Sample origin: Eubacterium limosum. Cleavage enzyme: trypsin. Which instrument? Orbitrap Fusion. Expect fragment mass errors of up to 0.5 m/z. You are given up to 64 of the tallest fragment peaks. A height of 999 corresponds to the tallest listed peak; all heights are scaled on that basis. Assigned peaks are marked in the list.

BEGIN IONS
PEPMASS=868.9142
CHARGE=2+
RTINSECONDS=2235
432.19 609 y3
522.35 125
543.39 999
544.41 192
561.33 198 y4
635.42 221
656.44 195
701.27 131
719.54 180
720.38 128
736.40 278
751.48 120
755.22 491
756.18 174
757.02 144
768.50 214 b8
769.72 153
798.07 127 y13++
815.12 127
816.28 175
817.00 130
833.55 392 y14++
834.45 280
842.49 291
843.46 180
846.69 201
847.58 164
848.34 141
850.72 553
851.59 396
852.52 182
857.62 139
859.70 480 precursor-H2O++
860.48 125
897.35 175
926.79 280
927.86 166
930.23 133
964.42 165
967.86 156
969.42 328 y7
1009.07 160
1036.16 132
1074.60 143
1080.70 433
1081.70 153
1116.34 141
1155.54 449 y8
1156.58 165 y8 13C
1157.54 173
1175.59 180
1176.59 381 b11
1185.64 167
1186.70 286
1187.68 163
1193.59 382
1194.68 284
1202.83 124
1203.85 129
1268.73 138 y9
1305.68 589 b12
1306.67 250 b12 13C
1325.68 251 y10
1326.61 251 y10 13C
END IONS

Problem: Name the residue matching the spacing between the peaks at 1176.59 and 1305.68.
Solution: The gap comes to 129.09. The residue that fits is glutamate (E), residue mass 129.04.

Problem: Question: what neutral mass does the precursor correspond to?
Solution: From (m/z − 1.00728) × 2 we get 1735.814 Da.

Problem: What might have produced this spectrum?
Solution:
1. AAGVLGLWTC(cam)FEPC(cam)R: 99%